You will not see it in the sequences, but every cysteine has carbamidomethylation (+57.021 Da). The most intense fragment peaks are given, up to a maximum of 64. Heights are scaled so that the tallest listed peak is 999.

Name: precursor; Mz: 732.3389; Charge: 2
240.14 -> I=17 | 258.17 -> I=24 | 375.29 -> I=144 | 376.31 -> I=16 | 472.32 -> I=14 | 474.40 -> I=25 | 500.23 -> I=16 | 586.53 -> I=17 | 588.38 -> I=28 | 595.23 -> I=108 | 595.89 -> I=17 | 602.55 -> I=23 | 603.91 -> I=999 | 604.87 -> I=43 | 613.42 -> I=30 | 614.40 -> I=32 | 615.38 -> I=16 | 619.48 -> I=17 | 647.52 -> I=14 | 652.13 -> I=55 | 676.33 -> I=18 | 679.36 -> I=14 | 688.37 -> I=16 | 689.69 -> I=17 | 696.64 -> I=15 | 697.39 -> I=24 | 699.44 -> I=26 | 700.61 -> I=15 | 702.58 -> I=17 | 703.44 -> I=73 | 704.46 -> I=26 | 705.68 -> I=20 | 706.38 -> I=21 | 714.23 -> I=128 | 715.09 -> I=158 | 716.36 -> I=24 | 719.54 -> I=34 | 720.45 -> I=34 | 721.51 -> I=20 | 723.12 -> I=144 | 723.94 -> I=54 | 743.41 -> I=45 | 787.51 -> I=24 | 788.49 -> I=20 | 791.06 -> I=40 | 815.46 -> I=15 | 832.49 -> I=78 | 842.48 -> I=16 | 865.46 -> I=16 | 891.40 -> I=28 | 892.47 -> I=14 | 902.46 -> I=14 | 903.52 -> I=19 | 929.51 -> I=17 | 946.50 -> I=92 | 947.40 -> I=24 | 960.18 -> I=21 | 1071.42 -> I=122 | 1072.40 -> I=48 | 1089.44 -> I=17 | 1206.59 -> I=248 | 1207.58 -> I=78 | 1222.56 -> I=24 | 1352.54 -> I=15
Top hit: EQPYNEDNVSLR
P(correct): 99%
Modified residues: none
Elemental formula: C61H94N18O24
Matched intensity: 64%
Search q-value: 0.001
Order not shown by the fragments: E1-Q2, P3-Y4, S10-R12
Assignments:
240.14 -> I=17 [?] | 258.17 -> I=24 [b2] | 375.29 -> I=144 [y3] | 376.31 -> I=16 [y3 13C] | 472.32 -> I=14 [?] | 474.40 -> I=25 [y4] | 500.23 -> I=16 [?] | 586.53 -> I=17 [?] | 588.38 -> I=28 [y5] | 595.23 -> I=108 [y10-H2O²⁺ or y10-NH3²⁺] | 595.89 -> I=17 [?] | 602.55 -> I=23 [?] | 603.91 -> I=999 [y10²⁺] | 604.87 -> I=43 [?] | 613.42 -> I=30 [?] | 614.40 -> I=32 [b5-H2O] | 615.38 -> I=16 [?] | 619.48 -> I=17 [?] | 647.52 -> I=14 [?] | 652.13 -> I=55 [?] | 676.33 -> I=18 [?] | 679.36 -> I=14 [?] | 688.37 -> I=16 [?] | 689.69 -> I=17 [?] | 696.64 -> I=15 [?] | 697.39 -> I=24 [?] | 699.44 -> I=26 [?] | 700.61 -> I=15 [?] | 702.58 -> I=17 [?] | 703.44 -> I=73 [y6] | 704.46 -> I=26 [y6 13C] | 705.68 -> I=20 [?] | 706.38 -> I=21 [?] | 714.23 -> I=128 [?] | 715.09 -> I=158 [?] | 716.36 -> I=24 [?] | 719.54 -> I=34 [?] | 720.45 -> I=34 [?] | 721.51 -> I=20 [?] | 723.12 -> I=144 [prec-H2O²⁺] | 723.94 -> I=54 [?] | 743.41 -> I=45 [b6-H2O] | 787.51 -> I=24 [?] | 788.49 -> I=20 [?] | 791.06 -> I=40 [?] | 815.46 -> I=15 [?] | 832.49 -> I=78 [y7] | 842.48 -> I=16 [?] | 865.46 -> I=16 [?] | 891.40 -> I=28 [?] | 892.47 -> I=14 [?] | 902.46 -> I=14 [?] | 903.52 -> I=19 [?] | 929.51 -> I=17 [?] | 946.50 -> I=92 [y8] | 947.40 -> I=24 [y8 13C] | 960.18 -> I=21 [?] | 1071.42 -> I=122 [b9-H2O] | 1072.40 -> I=48 [?] | 1089.44 -> I=17 [?] | 1206.59 -> I=248 [y10] | 1207.58 -> I=78 [y10 13C] | 1222.56 -> I=24 [?] | 1352.54 -> I=15 [?]

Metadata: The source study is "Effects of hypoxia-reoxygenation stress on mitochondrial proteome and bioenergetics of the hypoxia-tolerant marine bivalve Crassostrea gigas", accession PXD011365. Sample: Magallana gigas. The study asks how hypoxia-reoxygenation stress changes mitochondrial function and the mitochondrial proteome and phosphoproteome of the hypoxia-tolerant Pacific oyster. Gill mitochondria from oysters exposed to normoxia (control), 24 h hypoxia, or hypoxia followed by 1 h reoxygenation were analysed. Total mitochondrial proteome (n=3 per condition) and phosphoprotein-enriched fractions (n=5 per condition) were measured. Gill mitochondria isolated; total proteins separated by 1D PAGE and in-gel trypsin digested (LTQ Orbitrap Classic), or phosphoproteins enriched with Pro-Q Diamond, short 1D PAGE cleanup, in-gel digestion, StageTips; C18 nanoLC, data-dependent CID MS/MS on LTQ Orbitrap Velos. Recorded for this sample: material: gill mitochondria; extract: phosphoprotein-enriched mitochondrial proteins. Digestion of the proteins employed trypsin. The fragment scans are low resolution (about ±0.5 m/z).